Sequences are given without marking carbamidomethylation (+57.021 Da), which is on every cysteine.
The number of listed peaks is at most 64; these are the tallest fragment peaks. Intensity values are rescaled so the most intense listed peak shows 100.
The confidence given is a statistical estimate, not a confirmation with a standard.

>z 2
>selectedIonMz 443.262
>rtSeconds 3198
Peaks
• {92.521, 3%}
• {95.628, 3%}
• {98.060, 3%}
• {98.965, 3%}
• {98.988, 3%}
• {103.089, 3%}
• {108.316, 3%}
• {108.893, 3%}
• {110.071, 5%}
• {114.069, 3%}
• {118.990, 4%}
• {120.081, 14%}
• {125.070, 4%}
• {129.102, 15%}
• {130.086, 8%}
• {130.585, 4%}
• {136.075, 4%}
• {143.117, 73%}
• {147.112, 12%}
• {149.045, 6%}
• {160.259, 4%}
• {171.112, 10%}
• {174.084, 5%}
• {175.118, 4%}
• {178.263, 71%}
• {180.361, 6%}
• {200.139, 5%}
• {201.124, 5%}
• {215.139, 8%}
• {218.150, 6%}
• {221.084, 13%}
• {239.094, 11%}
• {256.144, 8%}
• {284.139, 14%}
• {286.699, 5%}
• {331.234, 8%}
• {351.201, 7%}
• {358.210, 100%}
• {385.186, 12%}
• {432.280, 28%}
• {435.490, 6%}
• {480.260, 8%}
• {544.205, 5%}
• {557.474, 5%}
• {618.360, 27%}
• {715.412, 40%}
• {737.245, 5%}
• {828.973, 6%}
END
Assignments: {"147.112": "y1", "218.150": "y2", "331.234": "y3", "432.280": "y4", "618.360": "y5", "715.412": "y6", "358.210": "y6^2+", "171.112": "b2", "129.102": "y1-H2O", "130.086": "y1-NH3", "200.139": "y2-H2O", "201.124": "y2-NH3", "143.117": "a2", "215.139": "int TL", "256.144": "int PW-CO", "284.139": "int PW", "385.186": "int PWT"}
Rank 1: GLPWTLAK - almost certain
Modified residues: none; Bond coverage: 6 of 7

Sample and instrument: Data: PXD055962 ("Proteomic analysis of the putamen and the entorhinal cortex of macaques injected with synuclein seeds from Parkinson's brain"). Putamen and entorhinal cortex patches lysed in RIPA; 5 µg protein short SDS-PAGE, in-gel trypsin digestion, peptide extraction; label-free LC-MS/MS on Orbitrap Fusion Lumos. The sample: organism: Papio (baboon). For digestion, trypsin was used. Precursors were fragmented using HCD; instrument: Orbitrap Fusion Lumos.